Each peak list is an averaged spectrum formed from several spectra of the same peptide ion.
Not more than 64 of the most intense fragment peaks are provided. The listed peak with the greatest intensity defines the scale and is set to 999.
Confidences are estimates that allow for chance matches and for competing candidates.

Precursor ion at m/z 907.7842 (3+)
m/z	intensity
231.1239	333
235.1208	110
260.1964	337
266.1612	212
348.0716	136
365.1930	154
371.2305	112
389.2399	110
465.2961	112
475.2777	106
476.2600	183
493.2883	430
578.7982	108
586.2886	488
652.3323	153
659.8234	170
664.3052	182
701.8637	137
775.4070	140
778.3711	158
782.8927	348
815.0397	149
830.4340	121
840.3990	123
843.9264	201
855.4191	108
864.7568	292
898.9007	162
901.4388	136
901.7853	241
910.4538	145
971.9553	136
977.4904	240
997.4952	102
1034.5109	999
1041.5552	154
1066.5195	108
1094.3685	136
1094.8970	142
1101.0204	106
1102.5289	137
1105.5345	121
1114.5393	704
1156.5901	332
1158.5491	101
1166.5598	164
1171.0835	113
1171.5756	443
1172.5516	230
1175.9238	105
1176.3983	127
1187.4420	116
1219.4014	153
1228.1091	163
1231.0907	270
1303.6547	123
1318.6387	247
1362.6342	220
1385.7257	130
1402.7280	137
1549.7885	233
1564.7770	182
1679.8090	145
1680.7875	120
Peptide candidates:
1. KHNLPHN(+0.98)SLN(+0.98)FVFHGGSGSTAQEIK, 55%
2. KHN(+0.98)LPHNSLN(+0.98)FVFHGGSGSTAQEIK, 35%
3. KHN(+0.98)LPHN(+0.98)SLNFVFHGGSGSTAQEIK, 5%
The doubt is over which residue is modified.
Source protein: Fructose-bisphosphate aldolase class 2 (fbaA, P0AB71)
Location: 252-276
Taxon: Escherichia coli
Fragment matches (top candidate): 1034.5109 -> y11, 586.2886 -> y12²⁺, 1171.5756 -> y12, 493.2883 -> b4, 782.8927 -> y15²⁺, 260.1964 -> y2, 1318.6387 -> y13, 901.7853 -> p-H2O³⁺, 977.4904 -> y10, 266.1612 -> b2, 476.2600 -> b4-NH3, 1564.7770 -> y15, 659.8234 -> y13²⁺, 365.1930 -> int(HNL), 1679.8090 -> y16, 901.4388 -> b16²⁺, 840.3990 -> y16²⁺, 1680.7875 -> y16+i, 465.2961 -> a4, 371.2305 -> y3-H2O, 235.1208 -> int(PH), 389.2399 -> y3, 475.2777 -> b4-H2O, 1158.5491 -> b22-NH3²⁺

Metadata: This one is from Escherichia coli. The spectra were recorded with HCD fragmentation.